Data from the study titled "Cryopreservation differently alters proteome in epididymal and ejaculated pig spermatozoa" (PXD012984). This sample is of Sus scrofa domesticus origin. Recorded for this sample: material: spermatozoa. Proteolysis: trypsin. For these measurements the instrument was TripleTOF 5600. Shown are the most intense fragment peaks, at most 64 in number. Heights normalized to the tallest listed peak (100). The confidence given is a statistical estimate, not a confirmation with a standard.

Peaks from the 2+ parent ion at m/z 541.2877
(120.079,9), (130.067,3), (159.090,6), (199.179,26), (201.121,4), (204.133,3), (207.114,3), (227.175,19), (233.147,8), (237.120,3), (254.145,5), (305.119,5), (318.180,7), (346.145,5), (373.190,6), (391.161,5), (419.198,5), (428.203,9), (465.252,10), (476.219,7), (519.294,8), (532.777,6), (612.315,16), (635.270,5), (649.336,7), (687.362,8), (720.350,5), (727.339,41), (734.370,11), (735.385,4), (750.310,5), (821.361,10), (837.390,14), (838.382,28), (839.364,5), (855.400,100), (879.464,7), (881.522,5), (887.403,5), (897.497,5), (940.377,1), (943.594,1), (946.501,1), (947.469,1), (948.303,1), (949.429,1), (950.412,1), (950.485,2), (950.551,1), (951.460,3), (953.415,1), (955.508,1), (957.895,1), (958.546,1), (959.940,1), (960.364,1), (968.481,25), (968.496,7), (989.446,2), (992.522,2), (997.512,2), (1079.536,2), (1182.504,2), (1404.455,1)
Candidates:
- LLQDFFNGK (0.99)
PTMs: none
Molecular formula: C51H76N12O14
Error: +0.4 ppm
Share of listed intensity explained: 65%
Cleavages seen: 7 of 8
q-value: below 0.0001
Observed mass: 1080.561 Da
Order not shown by the fragments: G8-K9
Peak identities: imm(F) 120.079; a2 199.179; y2 204.133; b2 227.175; y3 318.180; internal QDF 391.161; y7-H2O^2+ 419.198; y7^2+ 428.203; y4 465.252; precursor-NH3^2+ 532.777; y5 612.315; y6 727.339; y7-H2O 837.390; y7-NH3 838.382; y7 855.400; y8-H2O 950.485; y8-NH3 951.460; y8 968.481